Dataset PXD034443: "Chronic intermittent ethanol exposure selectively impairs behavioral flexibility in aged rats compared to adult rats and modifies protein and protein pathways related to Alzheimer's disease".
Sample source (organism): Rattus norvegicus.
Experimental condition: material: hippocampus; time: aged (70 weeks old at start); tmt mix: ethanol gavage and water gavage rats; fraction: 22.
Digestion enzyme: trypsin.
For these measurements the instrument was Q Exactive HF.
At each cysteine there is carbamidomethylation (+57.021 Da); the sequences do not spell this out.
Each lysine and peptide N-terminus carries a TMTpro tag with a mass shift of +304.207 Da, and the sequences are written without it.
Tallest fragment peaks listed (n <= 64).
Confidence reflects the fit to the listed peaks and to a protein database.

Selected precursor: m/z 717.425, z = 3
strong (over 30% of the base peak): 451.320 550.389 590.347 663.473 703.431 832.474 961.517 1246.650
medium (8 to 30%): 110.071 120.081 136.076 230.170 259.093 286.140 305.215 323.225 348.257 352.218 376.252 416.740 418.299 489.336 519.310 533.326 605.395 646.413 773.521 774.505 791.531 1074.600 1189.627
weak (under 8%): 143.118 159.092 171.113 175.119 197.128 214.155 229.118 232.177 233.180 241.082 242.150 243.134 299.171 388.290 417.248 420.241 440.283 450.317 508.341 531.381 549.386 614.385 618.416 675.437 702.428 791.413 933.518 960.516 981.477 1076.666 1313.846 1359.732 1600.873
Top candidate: DVAIEEIDGLQLVK 0.99
Formula: C84[13C]14H166N18[15N]4O30
Matched intensity: 72%
Backbone bonds with an ion: 13 of 13
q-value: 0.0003
Taxon: Rattus norvegicus
Peak assignments: [(961.52, "b(6)"), (451.32, "y(1)"), (703.43, "b(4)"), (550.39, "y(2)"), (590.35, "b(3)"), (832.47, "b(5)"), (663.47, "y(3)"), (1246.65, "b(9)"), (1074.60, "b(7)"), (791.53, "y(4)"), (259.09, "internal-EE"), (1189.63, "b(8)"), (305.22, "tag ion"), (774.51, "y(4)-NH3"), (519.31, "b(2)"), (286.14, "internal-IDG"), (773.52, "y(4)-H2O"), (420.24, "b(1)"), (241.08, "internal-EE-H2O"), (242.15, "internal-LQ"), (243.13, "internal-IE"), (229.12, "internal-ID"), (933.52, "a(6)"), (143.12, "internal-VA-CO"), (1359.73, "b(10)"), (214.16, "internal-LQ-CO"), (1600.87, "b(12)"), (675.44, "a(4)"), (1076.67, "y(7)"), (171.11, "internal-VA"), (299.17, "internal-GLQ")]